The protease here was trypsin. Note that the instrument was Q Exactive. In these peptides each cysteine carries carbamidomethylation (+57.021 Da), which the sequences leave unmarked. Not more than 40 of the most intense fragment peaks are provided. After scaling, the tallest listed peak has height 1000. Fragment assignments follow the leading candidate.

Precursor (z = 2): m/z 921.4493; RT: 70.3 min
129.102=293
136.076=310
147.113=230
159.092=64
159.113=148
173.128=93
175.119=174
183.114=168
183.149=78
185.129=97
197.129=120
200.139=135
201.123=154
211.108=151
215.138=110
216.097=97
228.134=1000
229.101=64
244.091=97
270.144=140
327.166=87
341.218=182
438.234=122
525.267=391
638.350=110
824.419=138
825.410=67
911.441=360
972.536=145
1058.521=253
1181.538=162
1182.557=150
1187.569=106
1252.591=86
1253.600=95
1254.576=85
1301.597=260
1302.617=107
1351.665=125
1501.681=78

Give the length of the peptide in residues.
Peptide length = 17 residues.

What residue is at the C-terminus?
The residue is lysine (K).

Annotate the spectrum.
m/z 147.113: y1
m/z 438.234: y4
m/z 525.267: y5
m/z 638.350: y6
m/z 824.419: y8
m/z 911.441: y9
m/z 1058.521: y10
m/z 1187.569: y11
m/z 1301.597: y12
m/z 1501.681: y14
m/z 228.134: b2
m/z 341.218: b3
m/z 129.102: y1-H2O
m/z 211.108: b2-NH3
m/z 200.139: a2
m/z 173.128: IS-CO internal
m/z 183.114: IS-H2O internal
m/z 185.129: LA internal
m/z 201.123: IS internal
m/z 216.097: EN-CO internal
m/z 244.091: EN internal

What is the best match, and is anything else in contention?
LNLAENEFSGEISSGFK, 99%

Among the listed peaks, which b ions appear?
b2 and b3.